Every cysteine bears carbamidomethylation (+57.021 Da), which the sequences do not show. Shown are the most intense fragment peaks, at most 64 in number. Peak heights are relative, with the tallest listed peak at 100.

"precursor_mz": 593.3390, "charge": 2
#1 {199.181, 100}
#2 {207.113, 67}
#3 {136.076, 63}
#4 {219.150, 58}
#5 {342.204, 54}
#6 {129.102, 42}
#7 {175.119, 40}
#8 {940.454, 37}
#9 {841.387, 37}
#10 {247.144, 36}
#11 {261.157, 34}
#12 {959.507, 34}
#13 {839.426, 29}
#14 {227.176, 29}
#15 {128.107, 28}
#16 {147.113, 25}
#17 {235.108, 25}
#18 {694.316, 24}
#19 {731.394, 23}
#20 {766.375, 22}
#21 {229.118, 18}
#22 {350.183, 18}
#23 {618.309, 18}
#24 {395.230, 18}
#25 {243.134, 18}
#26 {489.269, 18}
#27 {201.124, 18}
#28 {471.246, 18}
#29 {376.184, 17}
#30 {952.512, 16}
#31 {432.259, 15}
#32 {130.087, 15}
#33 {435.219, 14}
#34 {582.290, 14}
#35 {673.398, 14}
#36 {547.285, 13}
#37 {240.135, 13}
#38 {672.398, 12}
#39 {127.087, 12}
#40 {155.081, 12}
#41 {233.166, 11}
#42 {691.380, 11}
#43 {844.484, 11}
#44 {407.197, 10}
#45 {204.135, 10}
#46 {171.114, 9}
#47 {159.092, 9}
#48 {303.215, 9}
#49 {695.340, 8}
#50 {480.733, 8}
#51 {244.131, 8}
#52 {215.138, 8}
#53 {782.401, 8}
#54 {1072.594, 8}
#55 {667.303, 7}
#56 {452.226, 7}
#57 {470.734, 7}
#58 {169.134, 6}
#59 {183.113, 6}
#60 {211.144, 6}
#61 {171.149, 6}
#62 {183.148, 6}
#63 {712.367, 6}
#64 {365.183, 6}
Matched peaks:
147.11	y1
261.16	y2
376.18	y3
489.27	y4
618.31	y5
731.39	y6
844.48	y7
959.51	y8
1072.59	y9
227.18	b2
342.20	b3
129.10	y1-H2O
130.09	y1-NH3
244.13	y2-NH3
199.18	a2
471.25	int. DLLE
Top candidate: LLDLLELDNK [99%]
PTMs: none
Chemical formula: C53H92N12O18
Theoretical neutral mass: 1184.6653 Da
Matched intensity: 34%
Bonds covered: 9 of 9
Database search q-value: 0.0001
Protein's organism: Bombyx mori
Measured neutral mass: 1184.663 Da
Order not fixed by the main ion series: none
Likely co-fragmented peptide: SFLGSLFGGSSK/2 at m/z 593.81, with b2 235.11, y5 435.22, y6 582.29, y8 782.40, y9 839.43, y10 952.51

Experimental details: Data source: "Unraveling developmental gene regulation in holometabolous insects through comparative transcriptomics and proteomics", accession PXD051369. The sample analysed here came from Bombyx mori. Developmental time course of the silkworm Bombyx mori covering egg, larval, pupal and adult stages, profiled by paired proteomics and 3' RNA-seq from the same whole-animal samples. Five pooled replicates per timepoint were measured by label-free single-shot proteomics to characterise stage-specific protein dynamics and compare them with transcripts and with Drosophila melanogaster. Conditions of this sample: material: whole animal; time: egg, freshly laid (white); stage: egg. The protease here was trypsin. Instrument: Orbitrap Exploris 480, HCD.